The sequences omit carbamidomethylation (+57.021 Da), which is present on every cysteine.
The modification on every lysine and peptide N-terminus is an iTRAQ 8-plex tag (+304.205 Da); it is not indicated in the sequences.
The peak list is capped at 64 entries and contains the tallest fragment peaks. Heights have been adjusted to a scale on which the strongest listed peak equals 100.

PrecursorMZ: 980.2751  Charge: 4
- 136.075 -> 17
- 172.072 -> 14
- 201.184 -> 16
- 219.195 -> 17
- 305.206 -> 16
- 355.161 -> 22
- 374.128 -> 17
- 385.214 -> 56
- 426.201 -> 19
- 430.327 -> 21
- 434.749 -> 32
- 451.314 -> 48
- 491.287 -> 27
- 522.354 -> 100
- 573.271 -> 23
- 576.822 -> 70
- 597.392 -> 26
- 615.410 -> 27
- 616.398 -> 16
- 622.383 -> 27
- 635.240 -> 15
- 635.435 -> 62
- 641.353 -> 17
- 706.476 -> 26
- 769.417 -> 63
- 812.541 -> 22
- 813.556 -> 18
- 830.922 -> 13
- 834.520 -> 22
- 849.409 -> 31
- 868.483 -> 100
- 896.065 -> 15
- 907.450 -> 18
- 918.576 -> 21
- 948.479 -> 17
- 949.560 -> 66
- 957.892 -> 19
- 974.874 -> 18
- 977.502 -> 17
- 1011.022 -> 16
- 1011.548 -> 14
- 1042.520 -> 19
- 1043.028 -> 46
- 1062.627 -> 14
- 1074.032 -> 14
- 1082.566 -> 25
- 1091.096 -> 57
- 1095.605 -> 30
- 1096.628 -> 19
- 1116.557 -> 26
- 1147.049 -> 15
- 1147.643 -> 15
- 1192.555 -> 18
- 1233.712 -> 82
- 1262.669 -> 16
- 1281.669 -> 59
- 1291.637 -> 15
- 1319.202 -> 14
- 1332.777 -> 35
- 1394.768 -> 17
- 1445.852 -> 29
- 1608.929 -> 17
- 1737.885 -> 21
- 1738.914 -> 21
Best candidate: GFLM[Oxidation]VLNGELDDLPEQAFYLVGNIDQAIAK [0.99]
Cleavages seen: 19 of 29; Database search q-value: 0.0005; Protein match: ATP synthase subunit beta, chloroplastic (atpB, A0T0D2)
Peak identities: 136.075 [immonium Y], 172.072 [int. NG], 355.161 [int. PEQ], 451.314 [y1+], 491.287 [b2-H2O+], 522.354 [y2+], 622.383 [b3+], 635.435 [y3+], 706.476 [y4+], 769.417 [b4+], 834.520 [y5+], 868.483 [b5+], 949.560 [y6+], 1062.627 [y7+], 1082.566 [y17-NH3++], 1091.096 [y17++], 1095.605 [b7+], 1147.643 [y18++], 1233.712 [y9+], 1262.669 [y20++], 1281.669 [b9+], 1319.202 [y21++], 1332.777 [y10+], 1394.768 [b10+], 1445.852 [y11+], 1608.929 [y12+], 1737.885 [b13+]

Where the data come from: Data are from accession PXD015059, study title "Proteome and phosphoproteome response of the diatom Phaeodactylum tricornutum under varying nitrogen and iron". The sample was obtained from Phaeodactylum tricornutum. Sample conditions: material: cells. Cleavage enzyme: trypsin. Spectra from LTQ Orbitrap Velos.